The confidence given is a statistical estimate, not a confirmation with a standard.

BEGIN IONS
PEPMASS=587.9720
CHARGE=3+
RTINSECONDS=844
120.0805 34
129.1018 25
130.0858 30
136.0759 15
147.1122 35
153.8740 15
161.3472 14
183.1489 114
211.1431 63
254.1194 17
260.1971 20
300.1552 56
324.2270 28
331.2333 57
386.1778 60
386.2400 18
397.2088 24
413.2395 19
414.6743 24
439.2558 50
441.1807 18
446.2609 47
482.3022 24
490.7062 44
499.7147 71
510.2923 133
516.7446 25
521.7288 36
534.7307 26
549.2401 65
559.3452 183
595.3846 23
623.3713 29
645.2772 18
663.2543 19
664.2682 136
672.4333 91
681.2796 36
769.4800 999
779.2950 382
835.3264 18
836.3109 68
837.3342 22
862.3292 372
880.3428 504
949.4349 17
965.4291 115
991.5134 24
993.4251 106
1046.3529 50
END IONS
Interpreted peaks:
m/z 147.11: y1
m/z 260.20: y2
m/z 331.23: y3
m/z 446.26: y4
m/z 559.35: y5
m/z 672.43: y6
m/z 769.48: y7
m/z 386.18: b3
m/z 549.24: b4
m/z 664.27: b5
m/z 779.30: b6
m/z 880.34: b7
m/z 993.43: b8
m/z 129.10: y1-H2O
m/z 130.09: y1-NH3
m/z 862.33: b7-H2O
m/z 965.43: a8
m/z 183.15: int. IP-CO
m/z 211.14: int. IP
m/z 300.16: int. LDA
m/z 324.23: int. IPI
m/z 413.24: int. ILDA
m/z 439.26: int. PILD
m/z 510.29: int. PILDA
m/z 623.37: int. PILDAL
m/z 136.08: Y immonium
Candidate: RNDYDDTIPILDALK, probability 0.99
Modifications: none | Formula: C77H124N20O27 | Theoretical neutral mass: 1760.8945 Da | Mass error: -0.2 ppm | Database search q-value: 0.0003 | Measured neutral mass: 1760.894 Da

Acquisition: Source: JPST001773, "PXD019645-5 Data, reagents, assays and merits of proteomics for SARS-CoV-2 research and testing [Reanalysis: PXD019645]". The protein sample was treated with trypsin for digestion. Data acquired on Orbitrap Fusion Lumos.